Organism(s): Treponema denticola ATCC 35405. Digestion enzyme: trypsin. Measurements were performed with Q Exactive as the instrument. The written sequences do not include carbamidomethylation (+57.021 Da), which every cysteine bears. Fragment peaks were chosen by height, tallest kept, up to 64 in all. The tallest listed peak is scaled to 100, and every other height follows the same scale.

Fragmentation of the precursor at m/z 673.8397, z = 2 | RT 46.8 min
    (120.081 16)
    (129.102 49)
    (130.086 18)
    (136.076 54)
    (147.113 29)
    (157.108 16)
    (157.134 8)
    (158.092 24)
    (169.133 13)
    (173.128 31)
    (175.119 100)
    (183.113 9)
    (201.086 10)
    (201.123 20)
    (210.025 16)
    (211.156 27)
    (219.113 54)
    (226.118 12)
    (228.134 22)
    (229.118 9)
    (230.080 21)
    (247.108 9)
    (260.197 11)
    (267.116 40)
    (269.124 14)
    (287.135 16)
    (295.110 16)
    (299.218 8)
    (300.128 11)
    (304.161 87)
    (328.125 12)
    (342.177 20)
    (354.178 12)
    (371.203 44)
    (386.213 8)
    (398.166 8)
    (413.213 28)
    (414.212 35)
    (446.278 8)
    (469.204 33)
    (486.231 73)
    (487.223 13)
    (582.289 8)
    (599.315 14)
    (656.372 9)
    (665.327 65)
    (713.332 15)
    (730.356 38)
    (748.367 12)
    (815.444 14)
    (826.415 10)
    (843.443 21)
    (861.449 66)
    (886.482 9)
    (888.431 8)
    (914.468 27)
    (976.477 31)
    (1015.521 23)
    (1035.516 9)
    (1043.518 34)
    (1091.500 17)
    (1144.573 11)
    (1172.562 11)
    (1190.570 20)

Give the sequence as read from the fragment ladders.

Taking the precursor at m/z 673.8397 with its charge of 2+, we get a neutral mass of 1345.665 Da.

y series | from C-terminus | start H2O + H+ (19.018):
y1 175.119: +156.101 = R
y2 304.161: +129.042 = E
y? 748.367: +444.206 = an unread stretch
y? 861.449: +113.082 = L/I
y? 976.477: +115.028 = D
y? 1091.500: +115.023 = D
y? 1190.570: +99.070 = V
From the final y ion to the whole peptide (MH+): 156.10 = R

From a start of one proton (1.007), the b ions read from the N-terminal end:
b? 371.203: +370.196 = an unread stretch
b? 486.231: +115.028 = D
b? 599.315: +113.084 = L/I
b? 730.356: +131.041 = M
b? 843.443: +113.087 = L/I
b? 914.468: +71.025 = A
b? 1043.518: +129.050 = E
b? 1172.562: +129.044 = E
Going from the last b ion to the whole peptide (MH+ minus water): 156.10 = R

The sequence assigned to this spectrum is RVDDIMIAEER, and its computed mass is 1345.666 Da. Caveat: nothing in these steps tells L from I.

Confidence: 99%
Interpreted peaks:
y1-H2O: 157.11
y1-NH3: 158.09
y1: 175.12
int. AE: 201.09
int. DI-CO: 201.12
int. DI: 229.12
y2-NH3: 287.14
y2: 304.16
b3-NH3: 354.18
b3: 371.20
b4-NH3: 469.20
b4: 486.23
b5-NH3: 582.29
b5: 599.32
parent-NH3(2+): 665.33
b6-NH3: 713.33
b6: 730.36
y6: 748.37
a7: 815.44
b7-NH3: 826.42
b7: 843.44
y7: 861.45
a8: 886.48
b8: 914.47
y8: 976.48
a9: 1015.52
b9: 1043.52
y9: 1091.50
a10: 1144.57
b10: 1172.56
y10: 1190.57